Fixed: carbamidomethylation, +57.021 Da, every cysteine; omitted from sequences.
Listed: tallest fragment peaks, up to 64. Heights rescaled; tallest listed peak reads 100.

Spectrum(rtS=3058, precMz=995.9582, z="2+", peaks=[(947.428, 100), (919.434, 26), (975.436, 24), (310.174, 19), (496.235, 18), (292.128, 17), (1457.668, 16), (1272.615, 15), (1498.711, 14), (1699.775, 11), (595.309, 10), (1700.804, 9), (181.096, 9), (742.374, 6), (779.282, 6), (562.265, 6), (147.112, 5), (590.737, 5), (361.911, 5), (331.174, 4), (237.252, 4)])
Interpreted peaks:
y(1) +K 147.112
y(2) +Y 310.174
y(4) +AD 496.235
y(5) +V 595.309
y(6) +F 742.374
y(11) 1272.615
y(14) +GGA 1457.668
y(17) +GGQ 1699.775
b(2) +YQ 292.128
Top hit: YQGGQGGASNESLFVADYK
Certainty: good
Molecular formula: C87H127N23O31; Intensity explained: 36%; Bond coverage: 8 of 18; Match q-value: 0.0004; Residues the ladder does not order: Y1-Q2, G3-Q5, G6-A8, S9-L13, A16-D17

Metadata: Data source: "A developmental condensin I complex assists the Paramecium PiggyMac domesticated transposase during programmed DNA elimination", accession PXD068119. The analysed material came from Paramecium tetraurelia. Protein cleavage by trypsin. Spectra were acquired on timsTOF Pro 2.